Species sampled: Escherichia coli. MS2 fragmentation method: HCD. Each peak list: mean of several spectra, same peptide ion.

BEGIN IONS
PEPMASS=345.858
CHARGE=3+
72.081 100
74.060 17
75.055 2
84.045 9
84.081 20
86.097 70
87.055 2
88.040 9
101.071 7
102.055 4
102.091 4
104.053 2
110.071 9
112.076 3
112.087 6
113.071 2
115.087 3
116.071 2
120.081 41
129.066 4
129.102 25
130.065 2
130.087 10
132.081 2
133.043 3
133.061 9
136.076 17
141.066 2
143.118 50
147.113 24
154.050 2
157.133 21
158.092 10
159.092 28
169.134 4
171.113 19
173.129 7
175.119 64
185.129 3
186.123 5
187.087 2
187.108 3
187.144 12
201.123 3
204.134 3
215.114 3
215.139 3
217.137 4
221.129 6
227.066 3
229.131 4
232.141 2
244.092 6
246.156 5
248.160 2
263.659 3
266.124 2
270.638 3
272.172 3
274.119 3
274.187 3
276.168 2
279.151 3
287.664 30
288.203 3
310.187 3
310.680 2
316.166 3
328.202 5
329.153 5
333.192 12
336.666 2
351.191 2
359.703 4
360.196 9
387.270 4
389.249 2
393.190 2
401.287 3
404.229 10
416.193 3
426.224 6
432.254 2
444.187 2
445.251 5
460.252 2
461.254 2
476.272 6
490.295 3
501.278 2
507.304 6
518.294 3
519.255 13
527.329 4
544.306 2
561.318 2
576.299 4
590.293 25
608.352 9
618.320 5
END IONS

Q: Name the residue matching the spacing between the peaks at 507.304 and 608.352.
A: The observed gap, 101.048, agrees with the residue mass of threonine (T), 101.048.

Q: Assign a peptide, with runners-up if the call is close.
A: ALDQTGFKR, 98%

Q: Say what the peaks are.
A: 74.060 immonium T, 84.045 immonium Q-NH3, 84.081 immonium K-NH3, 86.097 immonium L/I, 88.040 immonium D, 101.071 immonium Q, 112.087 immonium R-NH3, 120.081 immonium F, 157.133 a2, 158.092 y1-NH3, 175.119 y1, 185.129 b2, 333.192 int. GFK, 359.703 y6-H2O 2+, 360.196 y6-NH3 2+, 426.224 y7 2+, 507.304 y4, 608.352 y5

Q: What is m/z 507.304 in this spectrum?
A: m/z 507.304 is y4: the last 4 residues (GFKR), charge 1+.

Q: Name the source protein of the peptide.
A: tRNA N6-adenosine threonylcarbamoyltransferase (tsaD, P05852), residues 254 to 262.